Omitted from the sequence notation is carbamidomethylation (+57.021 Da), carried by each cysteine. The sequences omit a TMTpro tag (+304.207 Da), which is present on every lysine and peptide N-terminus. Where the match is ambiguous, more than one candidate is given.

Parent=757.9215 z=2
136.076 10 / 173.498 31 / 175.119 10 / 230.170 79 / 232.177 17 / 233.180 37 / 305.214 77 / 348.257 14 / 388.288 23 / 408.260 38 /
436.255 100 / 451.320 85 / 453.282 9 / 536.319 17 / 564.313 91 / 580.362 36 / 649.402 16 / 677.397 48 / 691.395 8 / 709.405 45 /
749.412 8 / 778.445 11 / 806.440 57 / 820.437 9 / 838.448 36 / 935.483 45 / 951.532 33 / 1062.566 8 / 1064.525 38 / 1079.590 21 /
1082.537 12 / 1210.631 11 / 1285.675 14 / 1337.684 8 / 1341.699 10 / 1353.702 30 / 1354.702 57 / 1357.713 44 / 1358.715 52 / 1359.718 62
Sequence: MQLEEEK
ID confidence: 99%
Theoretical neutral mass: 1513.8307 Da
Share of listed intensity explained: 61%
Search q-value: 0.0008
Protein match: Myocardin related transcription factor B (Mrtfb, A0A8I6GJE3)
Position in protein: 628-634
Organism: Rattus norvegicus
Observed mass: 1513.828 Da
Residues the ladder does not order: none
Matched peaks: {"tag ion": 305.214, "a1": 408.260, "b1": 436.255, "y1": 451.320, "a2": 536.319, "b2": 564.313, "y2": 580.362, "a3": 649.402, "b3": 677.397, "y3-H2O": 691.395, "y3": 709.405, "parent-NH3²⁺": 749.412, "a4": 778.445, "b4": 806.440, "y4-H2O": 820.437, "y4": 838.448, "b5": 935.483, "y5": 951.532, "y6-NH3": 1062.566, "b6": 1064.525, "y6": 1079.590}

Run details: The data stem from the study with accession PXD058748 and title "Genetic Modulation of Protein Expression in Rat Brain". The sample derives from Rattus norvegicus. Sample conditions: material: whole brain. Protease for the digest: trypsin. Note that the data were acquired on Orbitrap Fusion with HCD fragmentation.